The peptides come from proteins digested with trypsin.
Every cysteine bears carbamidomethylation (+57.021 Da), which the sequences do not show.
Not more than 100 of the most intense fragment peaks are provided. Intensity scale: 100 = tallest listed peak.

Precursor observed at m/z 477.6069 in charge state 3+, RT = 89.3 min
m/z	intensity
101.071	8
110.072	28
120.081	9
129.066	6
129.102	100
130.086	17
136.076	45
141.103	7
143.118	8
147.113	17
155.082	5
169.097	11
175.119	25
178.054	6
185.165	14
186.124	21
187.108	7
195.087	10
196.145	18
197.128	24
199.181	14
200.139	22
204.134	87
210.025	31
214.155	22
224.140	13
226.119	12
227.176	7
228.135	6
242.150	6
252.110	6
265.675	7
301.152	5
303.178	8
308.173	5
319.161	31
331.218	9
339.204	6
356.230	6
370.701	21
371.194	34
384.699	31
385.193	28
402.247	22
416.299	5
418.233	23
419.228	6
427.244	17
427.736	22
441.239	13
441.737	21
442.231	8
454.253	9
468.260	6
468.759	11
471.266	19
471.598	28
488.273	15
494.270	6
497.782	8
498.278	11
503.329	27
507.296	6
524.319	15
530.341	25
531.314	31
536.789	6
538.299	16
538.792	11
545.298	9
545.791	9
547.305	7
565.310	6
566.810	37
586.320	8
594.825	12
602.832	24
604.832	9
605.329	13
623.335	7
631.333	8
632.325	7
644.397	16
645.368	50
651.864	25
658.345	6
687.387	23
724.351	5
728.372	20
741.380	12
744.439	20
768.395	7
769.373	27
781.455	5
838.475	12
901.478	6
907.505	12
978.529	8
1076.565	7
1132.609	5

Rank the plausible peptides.
KGIGPAYVDKVQR
Assignment confidence: 0.99

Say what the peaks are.
immonium Q at 101.071 | immonium Y at 136.076 | b3-H2O²⁺ at 141.103 | b2-NH3 at 169.097 | y1 at 175.119 | b2 at 186.124 | int. GPA at 226.119 | int. GIG at 228.135 | y4²⁺ at 265.675 | y2 at 303.178 | b4-NH3 at 339.204 | b4 at 356.230 | y3 at 402.247 | y7²⁺ at 454.253 | b6-NH3 at 507.296 | b6 at 524.319 | y4 at 530.341 | y9²⁺ at 538.299 | y10²⁺ at 566.810 | y5 at 645.368 | y12²⁺ at 651.864 | b7 at 687.387 | y6 at 744.439 | b9 at 901.478 | y7 at 907.505 | y8 at 978.529 | y10 at 1132.609
Probably co-isolated: QLVNHGHILVDGK [z=3] - y1 at 147.113 | y2 at 204.134 | b2 at 242.150 | y3 at 319.161 | y4 at 418.233 | y5 at 531.314 | y6 at 644.397 | y7 at 781.455 | y8 at 838.475